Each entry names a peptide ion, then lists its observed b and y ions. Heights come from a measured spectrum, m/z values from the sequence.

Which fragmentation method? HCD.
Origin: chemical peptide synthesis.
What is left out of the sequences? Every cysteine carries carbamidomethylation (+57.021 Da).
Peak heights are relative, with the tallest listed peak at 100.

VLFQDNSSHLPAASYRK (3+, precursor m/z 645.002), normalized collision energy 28
(213.160,25) "b2"
(360.228,3) "b3"
(396.722,12) "y7^2+"
(453.264,1) "y8^2+"
(466.277,1) "y3"
(488.287,1) "b4"
(514.743,3) "b9^2+"
(521.793,1) "y9^2+"
(553.309,2) "y4"
(565.309,1) "y10^2+"
(571.285,2) "b10^2+"
(603.314,1) "b5"
(608.825,2) "y11^2+"
(624.346,3) "y5"
(665.847,8) "y12^2+"
(695.383,2) "y6"
(723.360,26) "y13^2+"
(787.390,25) "y14^2+"
(792.436,33) "y7"
(860.924,100) "y15^2+"
(905.520,4) "y8"
(917.466,12) "y16^2+"
(1028.480,2) "b9"
(1141.564,2) "b10"
(1216.643,1) "y11"

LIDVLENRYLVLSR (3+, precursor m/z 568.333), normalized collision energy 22
(175.119,1) "y1"
(227.175,12) "b2"
(237.655,1) "y4^2+"
(262.151,1) "y2"
(342.202,4) "b3"
(375.235,1) "y3"
(441.271,2) "b4"
(453.780,1) "y7^2+"
(474.303,2) "y4"
(477.274,1) "b8^2+"
(510.801,2) "y8^2+"
(554.355,1) "b5"
(558.806,1) "b9^2+"
(575.322,7) "y9^2+"
(587.388,1) "y5"
(615.348,1) "b10^2+"
(631.864,13) "y10^2+"
(664.882,1) "b11^2+"
(681.399,8) "y11^2+"
(683.397,1) "b6"
(738.912,100) "y12^2+"
(750.451,1) "y6"
(795.454,8) "y13^2+"
(953.541,1) "b8"
(1116.605,1) "b9"
(1229.689,1) "b10"

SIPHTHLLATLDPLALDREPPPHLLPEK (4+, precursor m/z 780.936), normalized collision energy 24
(147.113,17) "y1"
(201.123,35) "b2"
(298.176,8) "b3"
(373.208,30) "y3"
(393.716,31) "b7^2+"
(450.259,42) "b8^2+"
(485.777,33) "b9^2+"
(514.300,41) "y9^2+"
(536.301,39) "b10^2+"
(592.843,19) "b11^2+"
(608.012,50) "y16^3+"
(646.355,16) "y17^3+"
(650.356,73) "b12^2+"
(673.342,8) "b6"
(698.883,8) "b13^2+"
(714.386,13) "y12^2+"
(717.732,8) "y19^3+"
(755.425,10) "b14^2+"
(770.928,12) "y13^2+"
(786.426,21) "b7"
(806.446,13) "y14^2+"
(911.515,100) "y16^2+"
(969.028,54) "y17^2+"
(970.547,17) "b9"
(974.206,39) "y26^3+"
(1025.570,28) "y18^2+"
(1047.571,18) "b19^2+"
(1076.094,31) "y19^2+"
(1111.613,59) "y20^2+"
(1168.155,11) "y21^2+"

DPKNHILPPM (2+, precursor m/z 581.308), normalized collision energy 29
(150.058,1) "y1"
(213.087,1) "b2"
(247.111,21) "y2"
(296.646,1) "b5^2+"
(341.182,1) "b3"
(344.164,100) "y3"
(353.188,1) "b6^2+"
(409.730,2) "b7^2+"
(455.225,1) "b4"
(457.248,3) "y4"
(458.256,6) "b8^2+"
(475.268,1) "y8^2+"
(506.782,2) "b9^2+"
(523.794,20) "y9^2+"
(592.284,2) "b5"
(705.368,5) "b6"
(707.391,1) "y6"
(818.452,34) "b7"
(821.434,1) "y7"
(915.505,3) "b8"
(949.529,1) "y8"

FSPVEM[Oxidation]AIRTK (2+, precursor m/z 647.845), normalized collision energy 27
(147.113,22) "y1"
(235.108,6) "b2"
(248.160,3) "y2"
(404.262,5) "y3"
(431.229,1) "b4"
(432.734,1) "y7^2+"
(482.268,1) "y8^2+"
(517.346,2) "y4"
(530.795,100) "y9^2+"
(560.271,1) "b5"
(574.311,14) "y10^2+"
(588.383,3) "y5"
(707.307,1) "b6"
(735.418,4) "y6"
(778.344,1) "b7"
(864.461,8) "y7"
(891.428,1) "b8"
(963.529,2) "y8"
(1047.529,2) "b9"
(1060.582,9) "y9"

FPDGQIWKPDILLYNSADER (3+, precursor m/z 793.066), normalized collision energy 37
(175.119,28) "y1"
(245.128,8) "b2"
(304.162,100) "y2"
(360.155,7) "b3"
(417.177,2) "b4"
(419.188,5) "y3"
(490.226,8) "y4"
(545.235,15) "b5"
(577.258,23) "y5"
(592.790,5) "b10^2+"
(649.332,4) "b11^2+"
(658.320,22) "b6"
(691.301,48) "y6"
(767.399,3) "y13^2+"
(844.399,8) "b7"
(854.364,81) "y7"
(967.448,57) "y8"
(972.494,6) "b8"
(1037.518,3) "b18^2+"
(1080.532,24) "y9"
(1193.616,12) "y10"
(1297.658,2) "b11"
(1405.696,35) "y12"
(1533.791,5) "y13"

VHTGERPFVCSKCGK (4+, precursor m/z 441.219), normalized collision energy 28
(147.113,4) "y1"
(204.134,5) "y2"
(237.135,36) "b2"
(246.634,1) "y4^2+"
(290.150,2) "y5^2+"
(338.182,3) "b3"
(340.677,2) "b6^2+"
(361.509,1) "y9^3+"
(364.165,11) "y3"
(370.165,5) "y6^2+"
(389.204,2) "b7^2+"
(395.204,1) "b4"
(413.543,1) "y10^3+"
(419.699,2) "y7^2+"
(456.557,1) "y11^3+"
(462.738,9) "b8^2+"
(475.564,13) "y12^3+"
(492.260,4) "y4"
(509.247,100) "y13^3+"
(520.247,1) "b13^3+"
(524.246,1) "b5"
(539.254,8) "b14^3+"
(541.760,9) "y9^2+"
(554.933,40) "y14^3+"
(579.292,9) "y5"
(592.287,2) "b10^2+"
(619.810,2) "y10^2+"
(635.803,1) "b11^2+"
(684.332,4) "y11^2+"
(712.842,15) "y12^2+"
(739.323,9) "y6"
(763.366,5) "y13^2+"
(838.391,1) "y7"
(985.459,1) "y8"

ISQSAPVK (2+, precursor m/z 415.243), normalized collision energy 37
(147.113,31) "y1"
(201.123,8) "b2"
(207.639,1) "y4^2+"
(246.181,12) "y2"
(343.234,100) "y3"
(414.271,15) "y4"
(416.214,1) "b4"
(501.303,16) "y5"
(629.362,2) "y6"
(716.394,13) "y7"

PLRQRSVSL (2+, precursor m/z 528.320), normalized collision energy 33
(211.144,26) "b2"
(219.134,100) "y2"
(326.206,32) "b5^2+"
(369.722,28) "b6^2+"
(423.251,32) "y7^2+"
(462.772,83) "b8^2+"
(479.793,73) "y8^2+"
(689.394,64) "y6"